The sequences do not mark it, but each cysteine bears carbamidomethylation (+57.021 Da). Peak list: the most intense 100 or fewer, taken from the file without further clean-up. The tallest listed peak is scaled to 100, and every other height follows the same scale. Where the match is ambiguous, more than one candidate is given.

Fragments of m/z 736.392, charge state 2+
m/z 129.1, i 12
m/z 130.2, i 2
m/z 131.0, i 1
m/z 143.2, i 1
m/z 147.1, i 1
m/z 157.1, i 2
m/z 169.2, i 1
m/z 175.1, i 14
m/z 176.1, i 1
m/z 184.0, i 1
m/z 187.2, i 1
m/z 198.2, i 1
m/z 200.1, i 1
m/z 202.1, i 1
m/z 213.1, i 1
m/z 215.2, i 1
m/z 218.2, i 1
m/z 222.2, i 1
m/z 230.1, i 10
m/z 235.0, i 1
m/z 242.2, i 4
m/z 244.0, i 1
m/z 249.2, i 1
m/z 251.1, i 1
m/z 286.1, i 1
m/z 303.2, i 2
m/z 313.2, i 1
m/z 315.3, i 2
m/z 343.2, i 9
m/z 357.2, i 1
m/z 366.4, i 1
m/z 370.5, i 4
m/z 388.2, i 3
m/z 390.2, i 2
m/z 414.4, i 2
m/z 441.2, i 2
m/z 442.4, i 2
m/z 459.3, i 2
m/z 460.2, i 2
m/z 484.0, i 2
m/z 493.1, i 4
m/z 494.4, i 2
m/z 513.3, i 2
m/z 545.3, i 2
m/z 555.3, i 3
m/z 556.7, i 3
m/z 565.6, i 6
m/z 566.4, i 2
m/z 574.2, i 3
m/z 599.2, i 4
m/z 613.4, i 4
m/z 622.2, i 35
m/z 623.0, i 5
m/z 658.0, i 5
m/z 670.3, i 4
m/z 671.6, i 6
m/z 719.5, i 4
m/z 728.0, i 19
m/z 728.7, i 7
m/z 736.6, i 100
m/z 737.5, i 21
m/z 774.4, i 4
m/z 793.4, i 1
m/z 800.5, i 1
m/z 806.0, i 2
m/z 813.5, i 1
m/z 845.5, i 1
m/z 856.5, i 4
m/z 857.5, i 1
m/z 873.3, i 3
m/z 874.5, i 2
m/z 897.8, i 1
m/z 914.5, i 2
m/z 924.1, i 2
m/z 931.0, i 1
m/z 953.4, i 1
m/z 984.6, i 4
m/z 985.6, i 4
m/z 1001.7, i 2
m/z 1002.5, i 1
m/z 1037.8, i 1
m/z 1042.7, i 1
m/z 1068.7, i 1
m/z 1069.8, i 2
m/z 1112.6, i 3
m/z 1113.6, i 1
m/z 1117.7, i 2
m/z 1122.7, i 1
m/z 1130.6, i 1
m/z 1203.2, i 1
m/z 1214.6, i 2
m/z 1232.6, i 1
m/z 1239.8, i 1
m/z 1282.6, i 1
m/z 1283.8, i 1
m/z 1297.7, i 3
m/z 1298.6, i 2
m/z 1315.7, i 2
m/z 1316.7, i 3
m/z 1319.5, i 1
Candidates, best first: {"NDLKQWVEAGRR": "98%"}
Modified residues: none; Calculated monoisotopic mass: 1470.7692 Da; Share of listed intensity explained: 27%; Cleavages seen: 7 of 11; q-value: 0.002; Protein's organism: Mycolicibacterium smegmatis; Order not fixed by the main ion series: N1-D2, W6-E8, G10-R11
Peak identities: 622.2 [y10++], 175.1 [y1+], 230.1 [b2+], 343.2 [b3+], 565.6 [y9++], 984.6 [y8-NH3+], 599.2 [b5+], 873.3 [y7+], 388.2 [y3+], 1297.7 [b11+], 1112.6 [y9-NH3+], 1298.6 [b11+ M+1], 459.3 [y4+], 1001.7 [y8+], 441.2 [y4-H2O+], 315.3 [a3+], 157.1 [y1-H2O+], 313.2 [y2-H2O+], 1002.5 [y8+ M+1], 213.1 [b2-NH3+], 1113.6 [y9-NH3+ M+1], 202.1 [a2+]

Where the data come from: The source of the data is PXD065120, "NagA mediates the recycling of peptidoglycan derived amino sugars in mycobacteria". Species sampled: Mycolicibacterium smegmatis. Recorded for this sample: material: whole cells; medium: Middlebrook 7H9; time: mid-exponential phase (OD600 0.8); genotype: wild type. The proteins had been digested by trypsin. These spectra were measured on Orbitrap Fusion. Fragments were measured at unit resolution, so match them within 0.5 m/z.